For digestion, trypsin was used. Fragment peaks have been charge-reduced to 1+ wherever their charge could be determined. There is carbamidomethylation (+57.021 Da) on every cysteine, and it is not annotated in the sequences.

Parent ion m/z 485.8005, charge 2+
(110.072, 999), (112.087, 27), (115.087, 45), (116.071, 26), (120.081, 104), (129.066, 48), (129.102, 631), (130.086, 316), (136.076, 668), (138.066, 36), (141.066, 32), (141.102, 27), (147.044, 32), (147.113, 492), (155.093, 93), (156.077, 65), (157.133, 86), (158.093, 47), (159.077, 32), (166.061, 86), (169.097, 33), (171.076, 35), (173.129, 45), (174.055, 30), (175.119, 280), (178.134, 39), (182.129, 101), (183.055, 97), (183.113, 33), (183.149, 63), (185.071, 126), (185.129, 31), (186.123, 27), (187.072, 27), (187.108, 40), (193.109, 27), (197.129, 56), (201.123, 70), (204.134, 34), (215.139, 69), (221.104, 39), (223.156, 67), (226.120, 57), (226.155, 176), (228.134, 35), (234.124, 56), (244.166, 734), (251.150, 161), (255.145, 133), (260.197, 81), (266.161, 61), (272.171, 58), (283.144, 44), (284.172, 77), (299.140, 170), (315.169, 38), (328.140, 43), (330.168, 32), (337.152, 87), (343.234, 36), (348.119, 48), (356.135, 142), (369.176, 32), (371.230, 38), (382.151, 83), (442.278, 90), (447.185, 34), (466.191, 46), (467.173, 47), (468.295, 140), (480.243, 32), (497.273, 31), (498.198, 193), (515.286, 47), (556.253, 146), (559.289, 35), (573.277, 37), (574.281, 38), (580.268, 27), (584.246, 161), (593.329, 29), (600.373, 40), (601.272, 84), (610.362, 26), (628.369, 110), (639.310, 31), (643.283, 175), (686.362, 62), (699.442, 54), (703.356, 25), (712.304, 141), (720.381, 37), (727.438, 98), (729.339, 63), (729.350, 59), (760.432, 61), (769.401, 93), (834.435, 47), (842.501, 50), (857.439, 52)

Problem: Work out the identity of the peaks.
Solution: y1-H2O (129.10) | y1-NH3 (130.09) | y1 (147.11) | b2-NH3 (169.10) | b2 (186.12) | y2-H2O (226.16) | y2 (244.17) | b3 (315.17) | int. ELS (330.17) | y3 (343.23) | b5-H2O (497.27) | b5 (515.29) | a6 (600.37) | b6-H2O (610.36) | b6 (628.37) | a7 (699.44) | b7 (727.44) | y8 (842.50)

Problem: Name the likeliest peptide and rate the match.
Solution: KGELSIVPK
Probability: 99%

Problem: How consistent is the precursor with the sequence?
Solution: Calculated m/z 485.8002 implies an error of +0.6 ppm.

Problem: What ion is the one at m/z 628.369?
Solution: The identity of the m/z 628.369 peak is b6: the first 6 residues (KGELSI), charge 1+.

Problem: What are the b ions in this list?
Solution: b2, b3, b5, b6 and b7.

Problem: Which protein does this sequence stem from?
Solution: Lysine--tRNA ligase (LOC118273186, A0A9R0DRR1, Spodoptera frugiperda), residues 195 to 203; the same sequence is also encoded elsewhere (other genes: 1).